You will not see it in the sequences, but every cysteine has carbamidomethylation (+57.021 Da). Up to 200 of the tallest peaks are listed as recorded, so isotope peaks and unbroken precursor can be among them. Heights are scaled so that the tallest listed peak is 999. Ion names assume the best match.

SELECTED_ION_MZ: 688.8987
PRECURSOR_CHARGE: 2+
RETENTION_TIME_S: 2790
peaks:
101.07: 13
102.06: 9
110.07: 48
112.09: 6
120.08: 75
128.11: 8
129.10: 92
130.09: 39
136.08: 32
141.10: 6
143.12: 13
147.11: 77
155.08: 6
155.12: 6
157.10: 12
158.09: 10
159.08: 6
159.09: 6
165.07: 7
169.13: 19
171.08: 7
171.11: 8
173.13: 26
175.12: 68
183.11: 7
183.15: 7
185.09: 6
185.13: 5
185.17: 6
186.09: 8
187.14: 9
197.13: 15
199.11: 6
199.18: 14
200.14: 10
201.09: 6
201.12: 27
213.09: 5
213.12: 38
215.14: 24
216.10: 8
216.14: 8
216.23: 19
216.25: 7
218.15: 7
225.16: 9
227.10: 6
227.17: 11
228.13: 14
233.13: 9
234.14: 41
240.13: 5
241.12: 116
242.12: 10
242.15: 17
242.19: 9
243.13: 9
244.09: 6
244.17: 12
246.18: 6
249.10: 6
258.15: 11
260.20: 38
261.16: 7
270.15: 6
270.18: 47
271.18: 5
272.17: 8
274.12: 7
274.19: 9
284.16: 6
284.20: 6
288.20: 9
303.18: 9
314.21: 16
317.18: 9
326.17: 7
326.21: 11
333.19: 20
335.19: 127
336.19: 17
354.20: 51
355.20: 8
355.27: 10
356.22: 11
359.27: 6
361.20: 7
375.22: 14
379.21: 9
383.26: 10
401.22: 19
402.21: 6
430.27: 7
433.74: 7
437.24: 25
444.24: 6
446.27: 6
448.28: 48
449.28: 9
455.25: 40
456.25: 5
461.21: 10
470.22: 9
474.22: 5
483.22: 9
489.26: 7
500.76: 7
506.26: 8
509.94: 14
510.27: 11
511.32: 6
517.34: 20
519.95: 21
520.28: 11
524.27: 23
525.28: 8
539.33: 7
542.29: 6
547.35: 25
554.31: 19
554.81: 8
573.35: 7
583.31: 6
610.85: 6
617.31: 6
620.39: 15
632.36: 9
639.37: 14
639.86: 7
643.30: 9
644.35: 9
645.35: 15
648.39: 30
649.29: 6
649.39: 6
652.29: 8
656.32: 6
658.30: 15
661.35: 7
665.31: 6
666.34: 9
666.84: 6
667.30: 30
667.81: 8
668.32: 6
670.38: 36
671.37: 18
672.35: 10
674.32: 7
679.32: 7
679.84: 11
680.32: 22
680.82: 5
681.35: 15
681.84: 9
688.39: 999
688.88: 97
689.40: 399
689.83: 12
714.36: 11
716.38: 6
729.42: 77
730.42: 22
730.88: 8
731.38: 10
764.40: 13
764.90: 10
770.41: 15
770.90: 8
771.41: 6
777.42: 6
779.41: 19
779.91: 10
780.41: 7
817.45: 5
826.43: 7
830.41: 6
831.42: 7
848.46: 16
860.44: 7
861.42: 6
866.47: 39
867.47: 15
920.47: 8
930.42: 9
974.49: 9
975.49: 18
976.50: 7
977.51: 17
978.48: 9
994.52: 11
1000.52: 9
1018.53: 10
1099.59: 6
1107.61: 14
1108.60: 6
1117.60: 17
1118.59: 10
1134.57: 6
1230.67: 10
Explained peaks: 101.07 (imm Q) | 110.07 (imm H) | 129.10 (a2) | 130.09 (y1-NH3) | 147.11 (y1) | 157.10 (b2) | 240.13 (internal-GTV-H2O) | 242.19 (a3) | 258.15 (internal-GTV) | 260.20 (y2) | 270.18 (b3) | 271.18 (b3 isotope) | 284.20 (internal-GIL) | 314.21 (internal-TVL) | 355.27 (a4) | 359.27 (y3) | 379.21 (internal-LQH) | 383.26 (b4) | 433.74 (y8++) | 470.22 (internal-PDGTV) | 489.26 (y9-NH3++) | 500.76 (b10-H2O++) | 511.32 (b5) | 517.34 (y5) | 554.31 (y10++) | 554.81 (y10++ isotope) | 583.31 (internal-PDGTVL) | 610.85 (y11++) | 620.39 (a6) | 632.36 (y6) | 639.37 (y12++) | 639.86 (y12++ isotope) | 648.39 (b6) | 649.39 (b6 isotope) | 729.42 (y7) | 730.42 (y7 isotope) | 848.46 (y8-H2O) | 860.44 (b8) | 866.47 (y8) | 867.47 (y8 isotope) | 977.51 (y9-NH3) | 994.52 (y9) | 1000.52 (b10-H2O) | 1018.53 (b10) | 1099.59 (b11-H2O) | 1107.61 (y10) | 1117.60 (b11) | 1230.67 (b12)
Interpretation: VGILQHPDGTVLK (firm)
Modifications: none
Molecular formula: C62H105N17O18
Calculated mass: 1375.7823 Da
Mass error: +0.4 ppm
Bond coverage: 11 of 12
Observed mass: 1375.783 Da
Order taken from the database: G9-T10

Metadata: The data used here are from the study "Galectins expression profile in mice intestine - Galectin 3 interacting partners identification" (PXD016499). The origin of the sample is Mus musculus. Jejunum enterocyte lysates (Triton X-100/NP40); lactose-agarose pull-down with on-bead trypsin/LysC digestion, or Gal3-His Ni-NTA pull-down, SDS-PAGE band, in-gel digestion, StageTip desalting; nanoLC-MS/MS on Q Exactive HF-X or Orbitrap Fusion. Sample conditions: strain: C57BL/6; material: jejunum enterocytes. Protein cleavage by trypsin. Dissociation method: HCD.